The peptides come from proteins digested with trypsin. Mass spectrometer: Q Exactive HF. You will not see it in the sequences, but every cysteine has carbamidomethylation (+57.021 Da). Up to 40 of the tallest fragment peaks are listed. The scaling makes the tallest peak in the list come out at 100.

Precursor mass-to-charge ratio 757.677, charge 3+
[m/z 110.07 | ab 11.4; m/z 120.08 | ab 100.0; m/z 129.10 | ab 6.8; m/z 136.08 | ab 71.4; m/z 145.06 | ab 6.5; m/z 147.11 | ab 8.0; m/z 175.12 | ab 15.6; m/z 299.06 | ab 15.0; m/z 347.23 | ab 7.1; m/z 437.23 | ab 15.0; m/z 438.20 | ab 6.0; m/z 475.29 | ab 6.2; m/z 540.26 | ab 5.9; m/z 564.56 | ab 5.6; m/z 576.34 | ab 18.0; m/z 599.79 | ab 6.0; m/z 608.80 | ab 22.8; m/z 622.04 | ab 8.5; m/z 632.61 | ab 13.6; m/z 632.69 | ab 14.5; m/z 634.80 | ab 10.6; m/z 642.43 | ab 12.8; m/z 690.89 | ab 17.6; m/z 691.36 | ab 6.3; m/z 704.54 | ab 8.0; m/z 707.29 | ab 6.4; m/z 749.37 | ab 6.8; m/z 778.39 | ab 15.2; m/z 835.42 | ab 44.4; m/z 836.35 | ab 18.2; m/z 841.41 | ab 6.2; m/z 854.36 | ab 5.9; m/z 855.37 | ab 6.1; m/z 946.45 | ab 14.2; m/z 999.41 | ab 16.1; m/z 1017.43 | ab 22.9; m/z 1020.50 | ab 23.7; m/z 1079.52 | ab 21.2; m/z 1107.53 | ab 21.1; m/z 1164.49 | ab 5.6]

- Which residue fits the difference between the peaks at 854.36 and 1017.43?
  Delta = 163.07; match: tyrosine (Y) (residue mass 163.06).

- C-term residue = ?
  K (lysine).

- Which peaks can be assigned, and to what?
  120.08 -> imm. F, 129.10 -> y1-H2O, 136.08 -> imm. Y, 145.06 -> internal-GS, 147.11 -> y1, 347.23 -> y3, 438.20 -> b5, 475.29 -> y5, 576.34 -> y6, 691.36 -> y7, 778.39 -> y8, 835.42 -> y9, 836.35 -> b11-H2O, 854.36 -> b11, 855.37 -> b11 13C, 946.45 -> y10-NH3, 999.41 -> b12-H2O, 1017.43 -> b12, 1020.50 -> y11, 1107.53 -> y12, 1164.49 -> b13

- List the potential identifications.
  GPGPEGSGAGSYFSGQGSDTGASLK [almost certain]

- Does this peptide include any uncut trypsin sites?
  No missed sites.

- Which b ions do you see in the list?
  b5, b11, b12 and b13.

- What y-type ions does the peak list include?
  y1, y3, y5, y6, y7, y8, y9, y11 and y12.